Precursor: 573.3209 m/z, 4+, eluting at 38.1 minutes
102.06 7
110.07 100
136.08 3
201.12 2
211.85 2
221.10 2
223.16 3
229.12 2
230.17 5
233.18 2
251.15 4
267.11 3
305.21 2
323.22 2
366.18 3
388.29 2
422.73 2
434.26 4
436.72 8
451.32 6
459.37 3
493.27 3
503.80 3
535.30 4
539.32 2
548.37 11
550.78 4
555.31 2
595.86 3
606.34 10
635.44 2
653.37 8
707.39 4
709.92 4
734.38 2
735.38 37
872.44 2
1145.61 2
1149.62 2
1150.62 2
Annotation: 451.32 y1+ | 548.37 y2+ | 503.80 y7++ | 539.32 y8++ | 595.86 y9++ | 653.37 y10++ | 709.92 y11++ | 434.26 b1+ | 535.30 b2+ | 606.34 b3+ | 735.38 b4+ | 872.44 b5+ | 436.72 b5++ | 493.27 b6++ | 550.78 b7++ | 707.39 a4+ | 201.12 internal-LD-CO | 223.16 internal-HL-CO | 229.12 internal-LD | 251.15 internal-HL | 267.11 internal-EH | 366.18 internal-HLD | 102.06 Imm-E | 110.07 Imm-H | 305.21 tag ion
Candidates:
1. [TMTpro]-ETAEHLDLAGASSRPK[TMTpro] [99%]
Elemental formula: C86[13C]14H166N24[15N]4O32; Bonds covered: 11 of 15; Taxon: Homo sapiens; Measured neutral mass: 2289.254 Da

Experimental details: The biological material was derived from Homo sapiens. The study asks how cancer-associated fibroblasts make EML4-ALK-driven non-small cell lung cancer cells resistant to ALK kinase inhibitors. Cell-type-specific labelling with amino acid precursors (CTAP) was combined with TMTpro 16-plex expression proteomics to compare cancer cells in monoculture and in coculture with fibroblasts, treated with vehicle (DMSO) or an ALK inhibitor, with 4 replicates each. All runs here are high-pH fractions of one multiplexed pool. The sample: run type: fraction series; extract: whole proteome (no phospho-enrichment); tmt channels: vehicle (DMSO) or ALK inhibitor (AL1), monoculture or coculture with fibroblasts, 4 replicates each; fraction: 11. The digest was prepared with trypsin. Which instrument and fragmentation? Q Exactive and HCD.